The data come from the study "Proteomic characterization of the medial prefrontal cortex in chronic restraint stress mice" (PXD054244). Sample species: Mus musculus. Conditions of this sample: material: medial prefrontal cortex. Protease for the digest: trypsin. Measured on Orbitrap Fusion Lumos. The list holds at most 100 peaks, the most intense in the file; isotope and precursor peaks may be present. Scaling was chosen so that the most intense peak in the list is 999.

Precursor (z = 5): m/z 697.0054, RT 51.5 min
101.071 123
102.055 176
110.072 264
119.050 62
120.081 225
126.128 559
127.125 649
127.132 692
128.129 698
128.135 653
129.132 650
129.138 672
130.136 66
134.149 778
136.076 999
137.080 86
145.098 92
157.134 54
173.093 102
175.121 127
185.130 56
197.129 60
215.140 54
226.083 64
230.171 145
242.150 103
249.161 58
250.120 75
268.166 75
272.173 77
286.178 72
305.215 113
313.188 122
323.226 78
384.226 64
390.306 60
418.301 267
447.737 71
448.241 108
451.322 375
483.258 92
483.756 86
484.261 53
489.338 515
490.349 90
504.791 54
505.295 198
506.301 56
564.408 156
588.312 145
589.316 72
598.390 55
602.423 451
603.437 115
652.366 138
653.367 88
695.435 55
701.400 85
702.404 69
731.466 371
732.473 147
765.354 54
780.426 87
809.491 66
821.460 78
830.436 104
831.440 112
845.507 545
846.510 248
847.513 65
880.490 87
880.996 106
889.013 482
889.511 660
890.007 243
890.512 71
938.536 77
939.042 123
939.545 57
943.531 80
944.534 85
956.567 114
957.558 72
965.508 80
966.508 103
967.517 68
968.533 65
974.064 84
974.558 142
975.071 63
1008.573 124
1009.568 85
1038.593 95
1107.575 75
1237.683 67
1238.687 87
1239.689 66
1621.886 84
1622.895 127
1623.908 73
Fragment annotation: 451.322: y(1) +K(+304.21); 564.408: y(2) +L; 809.491: y(4) +NM; 956.567: y(5) +F; 889.013: y(12)++; 938.536: y(13)++ +V; 974.064: y(14)++ +A; 418.301: b(1) +(+304.21)-L; 489.338: b(2) +A; 602.423: b(3) +L; 731.466: b(4) +E; 845.507: b(5) +N; 1008.573: b(6) +Y; 1038.593: y(6)-NH3; 880.490: y(12)-NH3++; 390.306: a(1); 145.098: internal TA-CO; 157.134: internal AL-CO; 173.093: internal TA; 185.130: internal AL; 197.129: internal VP; 215.140: internal IT; 242.150: internal LQ; 268.166: internal AVP; 286.178: internal ITA; 313.188: internal ALQ; 384.226: internal ALQA; 101.071: imm Q; 102.055: imm E; 110.072: imm H; 120.081: imm F; 136.076: imm Y; 305.215: cleaved tag; 126.128: reporter; 127.125: reporter; 127.132: reporter; 128.129: reporter; 128.135: reporter; 129.132: reporter; 129.138: reporter; 130.136: reporter; 134.149: reporter; 137.080: imm Y 13C; 732.473: b(4) 13C; 846.510: b(5) 13C; 847.513: b(5) 13C2; 880.996: y(12)-NH3++ 13C; 889.511: y(12)++ 13C; 890.007: y(12)++ 13C2; 890.512: y(12)++ 13C3; 939.042: y(13)++ 13C; 939.545: y(13)++ 13C2; 974.558: y(14)++ 13C; 1009.568: b(6) 13C
Leading candidate: (+304.21)-LALENYITALQAVPPRPHHVFNMLK(+304.21) 99%
Mods: a TMTpro tag on the N-terminus and a TMTpro tag on K25 | Calculated monoisotopic mass: 3479.9725 Da | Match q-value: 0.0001 | Protein: Amyloid-beta precursor protein (App, P12023) | Residues: 471-495 | Taxon: Mus musculus | Neutral mass: 3479.991 Da